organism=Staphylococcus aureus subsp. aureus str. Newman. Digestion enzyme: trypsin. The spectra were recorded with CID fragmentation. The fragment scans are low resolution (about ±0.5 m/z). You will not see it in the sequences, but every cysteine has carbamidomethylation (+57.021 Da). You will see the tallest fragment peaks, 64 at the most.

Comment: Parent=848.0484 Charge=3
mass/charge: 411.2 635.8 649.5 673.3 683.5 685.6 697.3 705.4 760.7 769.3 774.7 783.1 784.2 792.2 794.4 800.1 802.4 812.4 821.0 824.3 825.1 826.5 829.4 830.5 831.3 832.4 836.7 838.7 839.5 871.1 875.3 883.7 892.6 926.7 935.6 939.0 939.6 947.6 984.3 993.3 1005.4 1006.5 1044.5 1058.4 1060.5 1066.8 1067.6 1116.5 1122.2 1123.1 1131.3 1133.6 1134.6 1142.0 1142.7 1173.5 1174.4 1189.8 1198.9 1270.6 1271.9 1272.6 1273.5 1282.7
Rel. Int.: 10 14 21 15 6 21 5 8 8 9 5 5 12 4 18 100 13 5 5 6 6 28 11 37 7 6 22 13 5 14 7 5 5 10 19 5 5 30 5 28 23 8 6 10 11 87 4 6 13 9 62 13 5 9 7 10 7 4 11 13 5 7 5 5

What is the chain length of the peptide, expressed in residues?
It contains 21 residues.

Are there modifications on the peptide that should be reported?
No reportable modification.

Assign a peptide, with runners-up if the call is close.
1. GSHEFDENQEVHQNNQPEYLK, 0.99

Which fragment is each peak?
411.2	b4
635.8	y10 2+
649.5	y5
673.3	b6
685.6	y11 2+
705.4	b12 2+
769.3	b13 2+
800.1	y19 3+
802.4	b7
826.5	b14 2+
829.4	y20 3+
871.1	y14 2+
926.7	y15-H2O 2+
935.6	y15 2+
947.6	b16 2+
993.3	y16 2+
1005.4	y8
1006.5	y8 13C
1044.5	b9
1060.5	b18 2+
1066.8	y17 2+
1116.5	y9-NH3
1122.2	y18-H2O 2+
1131.3	y18 2+
1133.6	y9
1134.6	y9 13C
1142.0	b19 2+
1173.5	b10
1174.4	b10 13C
1198.9	b20 2+
1270.6	y10
1272.6	b11
1273.5	b11 13C

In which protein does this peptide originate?
Aldo/keto reductase family protein (NWMN_0572, A0A0H3KB88), residues 86 to 106.

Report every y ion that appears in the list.
y5, y8, y9, y10, y11, y14, y15, y16, y17, y18, y19 and y20.

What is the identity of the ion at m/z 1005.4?
The peak at m/z 1005.4 belongs to y8, i.e. the last 8 residues (NNQPEYLK), charge 1+.